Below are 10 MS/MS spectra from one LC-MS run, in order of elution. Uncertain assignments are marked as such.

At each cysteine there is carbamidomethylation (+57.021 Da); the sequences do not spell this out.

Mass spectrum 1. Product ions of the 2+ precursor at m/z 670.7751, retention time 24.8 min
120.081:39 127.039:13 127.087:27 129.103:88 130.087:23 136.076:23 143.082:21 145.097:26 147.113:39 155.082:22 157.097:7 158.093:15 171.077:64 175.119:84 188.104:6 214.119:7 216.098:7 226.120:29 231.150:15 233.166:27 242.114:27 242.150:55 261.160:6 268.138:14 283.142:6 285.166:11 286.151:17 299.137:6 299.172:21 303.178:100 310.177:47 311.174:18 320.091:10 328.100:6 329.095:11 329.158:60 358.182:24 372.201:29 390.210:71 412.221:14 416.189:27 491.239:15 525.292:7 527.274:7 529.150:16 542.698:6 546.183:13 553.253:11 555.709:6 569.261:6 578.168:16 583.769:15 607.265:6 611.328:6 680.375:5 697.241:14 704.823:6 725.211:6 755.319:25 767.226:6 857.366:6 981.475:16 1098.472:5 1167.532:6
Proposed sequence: unidentified

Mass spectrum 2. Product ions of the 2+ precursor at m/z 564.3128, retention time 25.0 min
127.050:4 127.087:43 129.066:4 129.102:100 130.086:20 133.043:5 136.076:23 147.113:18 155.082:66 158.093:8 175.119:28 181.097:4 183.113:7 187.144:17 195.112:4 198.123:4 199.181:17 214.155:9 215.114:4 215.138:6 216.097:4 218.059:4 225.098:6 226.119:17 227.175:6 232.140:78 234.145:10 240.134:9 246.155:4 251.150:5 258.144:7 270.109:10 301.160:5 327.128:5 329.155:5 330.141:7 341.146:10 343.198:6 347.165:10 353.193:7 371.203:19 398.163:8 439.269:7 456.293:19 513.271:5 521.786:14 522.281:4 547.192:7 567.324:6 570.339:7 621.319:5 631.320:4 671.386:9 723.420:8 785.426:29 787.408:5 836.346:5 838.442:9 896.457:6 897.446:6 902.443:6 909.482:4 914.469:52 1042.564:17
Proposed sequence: no peptide assigned

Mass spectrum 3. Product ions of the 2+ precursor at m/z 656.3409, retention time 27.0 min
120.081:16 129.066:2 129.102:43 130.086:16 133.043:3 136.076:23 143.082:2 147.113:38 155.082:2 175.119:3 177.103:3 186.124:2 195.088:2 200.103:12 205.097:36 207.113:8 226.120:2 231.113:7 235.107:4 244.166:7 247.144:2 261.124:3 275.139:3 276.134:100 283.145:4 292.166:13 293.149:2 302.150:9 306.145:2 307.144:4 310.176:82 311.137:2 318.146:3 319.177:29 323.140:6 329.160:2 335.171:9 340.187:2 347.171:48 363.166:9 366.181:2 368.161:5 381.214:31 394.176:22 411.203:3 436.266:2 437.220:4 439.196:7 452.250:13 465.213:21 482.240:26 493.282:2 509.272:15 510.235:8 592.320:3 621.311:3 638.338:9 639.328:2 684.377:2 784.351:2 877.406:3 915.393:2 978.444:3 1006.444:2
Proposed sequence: not identified

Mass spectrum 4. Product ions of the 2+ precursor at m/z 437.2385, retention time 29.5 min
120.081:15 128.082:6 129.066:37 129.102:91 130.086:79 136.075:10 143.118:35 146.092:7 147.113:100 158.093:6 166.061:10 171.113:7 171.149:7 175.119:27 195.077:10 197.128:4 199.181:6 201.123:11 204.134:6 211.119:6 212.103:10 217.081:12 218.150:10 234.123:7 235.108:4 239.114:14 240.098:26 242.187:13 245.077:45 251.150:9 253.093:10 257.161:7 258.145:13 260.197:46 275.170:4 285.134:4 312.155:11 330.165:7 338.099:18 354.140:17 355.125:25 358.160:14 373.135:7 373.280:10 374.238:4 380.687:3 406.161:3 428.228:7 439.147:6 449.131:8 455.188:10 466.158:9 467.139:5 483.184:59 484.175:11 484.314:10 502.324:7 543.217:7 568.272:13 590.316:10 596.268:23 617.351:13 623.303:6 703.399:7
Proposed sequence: QQDEILK [95%]
Labelled peaks:
147.113 y1
129.102 y1-H2O
130.086 y1-NH3
483.184 b4-H2O
260.197 y2
245.077 int. DE
240.098 b2-NH3
355.125 b3-NH3
596.268 b5-H2O
354.140 b3-H2O
239.114 b2-H2O
358.160 int. DEI
242.187 y2-H2O
617.351 y5
217.081 int. DE-CO
373.280 y3
484.314 y4-H2O
373.135 int. QDE
428.228 precursor-H2O 2+
502.324 y4

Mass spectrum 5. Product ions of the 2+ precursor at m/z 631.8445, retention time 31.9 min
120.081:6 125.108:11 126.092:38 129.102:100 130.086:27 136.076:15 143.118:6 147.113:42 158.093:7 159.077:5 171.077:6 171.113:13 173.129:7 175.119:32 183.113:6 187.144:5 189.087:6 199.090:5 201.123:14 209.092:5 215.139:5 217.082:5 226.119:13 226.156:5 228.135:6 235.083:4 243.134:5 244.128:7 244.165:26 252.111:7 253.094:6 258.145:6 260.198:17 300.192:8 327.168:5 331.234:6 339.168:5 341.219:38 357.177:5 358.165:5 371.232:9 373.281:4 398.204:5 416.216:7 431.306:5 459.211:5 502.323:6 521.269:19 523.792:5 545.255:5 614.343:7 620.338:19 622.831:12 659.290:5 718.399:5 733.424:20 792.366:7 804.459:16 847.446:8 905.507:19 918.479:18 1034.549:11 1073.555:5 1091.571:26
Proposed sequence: none found

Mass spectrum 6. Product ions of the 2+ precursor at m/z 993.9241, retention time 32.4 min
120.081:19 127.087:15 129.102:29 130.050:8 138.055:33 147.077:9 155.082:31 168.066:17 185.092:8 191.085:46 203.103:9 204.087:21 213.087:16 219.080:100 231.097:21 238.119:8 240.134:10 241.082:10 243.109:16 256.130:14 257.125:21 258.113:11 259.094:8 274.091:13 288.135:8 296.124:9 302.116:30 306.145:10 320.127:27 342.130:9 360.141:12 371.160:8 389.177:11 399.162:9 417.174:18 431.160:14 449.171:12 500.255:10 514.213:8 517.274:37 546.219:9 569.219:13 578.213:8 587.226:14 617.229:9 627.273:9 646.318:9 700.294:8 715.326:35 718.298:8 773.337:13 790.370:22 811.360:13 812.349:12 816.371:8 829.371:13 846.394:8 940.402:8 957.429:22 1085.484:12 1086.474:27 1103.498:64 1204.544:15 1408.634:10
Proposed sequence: no confident match

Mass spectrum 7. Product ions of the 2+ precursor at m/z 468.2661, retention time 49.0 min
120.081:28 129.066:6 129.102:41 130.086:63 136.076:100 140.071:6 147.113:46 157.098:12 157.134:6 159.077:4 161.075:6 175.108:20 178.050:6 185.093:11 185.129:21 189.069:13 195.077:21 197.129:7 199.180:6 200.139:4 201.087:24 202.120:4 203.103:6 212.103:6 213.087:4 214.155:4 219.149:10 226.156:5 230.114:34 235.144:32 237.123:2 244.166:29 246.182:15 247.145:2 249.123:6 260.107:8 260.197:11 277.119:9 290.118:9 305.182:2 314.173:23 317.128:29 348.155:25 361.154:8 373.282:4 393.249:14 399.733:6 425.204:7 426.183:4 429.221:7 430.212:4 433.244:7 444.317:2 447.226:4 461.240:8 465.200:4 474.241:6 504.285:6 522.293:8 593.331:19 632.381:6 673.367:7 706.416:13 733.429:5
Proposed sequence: TQIAEFVK [98%]
Labelled peaks:
130.086 y1-NH3
147.113 y1
129.102 y1-H2O
230.114 b2
120.081 imm(F)
348.155 int. AEF
314.173 int. IAE
593.331 y5
246.182 y2
393.249 y3
706.416 y6
461.240 int. IAEF
522.293 y4
212.103 b2-H2O
504.285 y4-H2O
447.226 int. AEFV
202.120 a2
213.087 b2-NH3

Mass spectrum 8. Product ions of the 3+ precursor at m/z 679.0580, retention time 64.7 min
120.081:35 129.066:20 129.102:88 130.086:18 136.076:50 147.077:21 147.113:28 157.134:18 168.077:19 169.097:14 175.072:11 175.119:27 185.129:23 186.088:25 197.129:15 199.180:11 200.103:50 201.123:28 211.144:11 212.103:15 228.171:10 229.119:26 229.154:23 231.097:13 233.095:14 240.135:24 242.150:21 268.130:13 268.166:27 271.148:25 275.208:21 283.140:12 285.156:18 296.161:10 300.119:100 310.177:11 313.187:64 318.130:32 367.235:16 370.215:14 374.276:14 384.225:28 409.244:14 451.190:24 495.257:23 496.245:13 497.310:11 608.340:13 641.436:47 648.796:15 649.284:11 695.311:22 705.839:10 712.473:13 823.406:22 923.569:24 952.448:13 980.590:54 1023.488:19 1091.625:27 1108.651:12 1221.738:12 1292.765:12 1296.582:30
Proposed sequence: unknown
Part of the spectrum fits: QGVIDIIGSEAEKNNYER (3+), giving y1 175.119, b2 186.088, b3 285.156, y5 695.311, y6 823.406, y7 952.448, y8 1023.488, y11 1296.582

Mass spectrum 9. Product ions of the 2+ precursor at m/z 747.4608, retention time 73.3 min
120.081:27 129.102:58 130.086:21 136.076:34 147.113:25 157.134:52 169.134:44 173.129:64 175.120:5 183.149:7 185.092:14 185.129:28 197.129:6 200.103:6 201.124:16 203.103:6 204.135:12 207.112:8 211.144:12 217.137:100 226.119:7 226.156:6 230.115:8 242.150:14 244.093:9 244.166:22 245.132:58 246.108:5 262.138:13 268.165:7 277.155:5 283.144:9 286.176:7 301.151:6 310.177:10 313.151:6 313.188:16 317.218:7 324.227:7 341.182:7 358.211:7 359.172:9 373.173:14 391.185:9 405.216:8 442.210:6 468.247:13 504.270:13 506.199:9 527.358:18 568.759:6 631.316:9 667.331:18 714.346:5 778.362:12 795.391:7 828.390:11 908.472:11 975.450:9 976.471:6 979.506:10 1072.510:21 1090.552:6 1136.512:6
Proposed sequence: KNEILQLAILNPK [50%]
Labelled peaks:
129.102 y1-H2O
147.113 y1
244.166 y2
130.086 y1-NH3
468.247 b4-NH3
341.182 y3-NH3
358.211 y3
226.119 b2-NH3
226.156 y2-H2O

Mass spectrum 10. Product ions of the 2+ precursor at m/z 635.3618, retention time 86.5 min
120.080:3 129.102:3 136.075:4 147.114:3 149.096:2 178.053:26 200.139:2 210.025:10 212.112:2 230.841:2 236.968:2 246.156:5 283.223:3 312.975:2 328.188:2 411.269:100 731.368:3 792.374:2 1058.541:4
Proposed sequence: no peptide assigned

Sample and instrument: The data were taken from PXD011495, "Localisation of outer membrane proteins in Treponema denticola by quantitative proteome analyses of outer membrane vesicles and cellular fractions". The material is from Treponema denticola ATCC 35405. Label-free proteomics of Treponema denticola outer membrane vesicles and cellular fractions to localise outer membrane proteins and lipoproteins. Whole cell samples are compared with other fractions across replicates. enzyme=trypsin. The fragmentation method was HCD, and the measurements were made on Q Exactive.